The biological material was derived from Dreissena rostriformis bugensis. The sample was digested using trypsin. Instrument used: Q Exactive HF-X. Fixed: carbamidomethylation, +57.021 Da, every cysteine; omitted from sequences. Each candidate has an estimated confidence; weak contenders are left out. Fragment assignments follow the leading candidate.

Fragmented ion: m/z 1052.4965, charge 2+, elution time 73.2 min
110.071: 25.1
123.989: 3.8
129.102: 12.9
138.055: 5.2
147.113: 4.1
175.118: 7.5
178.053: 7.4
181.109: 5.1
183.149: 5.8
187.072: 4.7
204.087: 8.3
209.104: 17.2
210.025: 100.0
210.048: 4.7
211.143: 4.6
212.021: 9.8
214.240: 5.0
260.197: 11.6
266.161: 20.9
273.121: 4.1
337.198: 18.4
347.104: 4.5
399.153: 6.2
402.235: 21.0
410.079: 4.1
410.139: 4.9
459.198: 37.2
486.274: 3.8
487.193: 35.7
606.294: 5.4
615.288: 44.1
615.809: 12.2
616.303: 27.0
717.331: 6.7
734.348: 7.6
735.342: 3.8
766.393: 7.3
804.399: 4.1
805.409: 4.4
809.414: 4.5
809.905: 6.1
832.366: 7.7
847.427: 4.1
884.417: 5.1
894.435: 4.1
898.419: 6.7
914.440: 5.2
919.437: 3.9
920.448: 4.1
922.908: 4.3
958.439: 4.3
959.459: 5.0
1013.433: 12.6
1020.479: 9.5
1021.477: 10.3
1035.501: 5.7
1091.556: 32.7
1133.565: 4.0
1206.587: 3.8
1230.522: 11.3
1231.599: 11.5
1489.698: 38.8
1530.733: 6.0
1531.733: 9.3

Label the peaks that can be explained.
y1 at 147.113 | y2 at 260.197 | y5 at 606.294 | y6 at 734.348 | y7 at 847.427 | y9 at 1091.556 | y10 at 1206.587 | y13 at 1489.698 | b4 at 487.193 | b5 at 615.288 | b8 at 898.419 | b9 at 1013.433 | b16^2 at 922.908 | y1-18 at 129.102 | y6-17 at 717.331 | a4 at 459.198 | internal AHK at 337.198 | internal CAD at 347.104 | internal PGED at 399.153 | internal PFLQ at 486.274 | imm H at 110.071

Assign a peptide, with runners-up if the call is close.
YDAHKPGEDPFLQCADIK
Confidence: 0.99

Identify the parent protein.
Uncharacterized protein (DPMN_097428, A0A9D4LA92, Dreissena polymorpha), residues 54 to 71; it is shared, with other genes numbering 2.

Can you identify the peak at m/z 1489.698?
m/z 1489.698: y13, the last 13 residues (PGEDPFLQCADIK), charge 1+.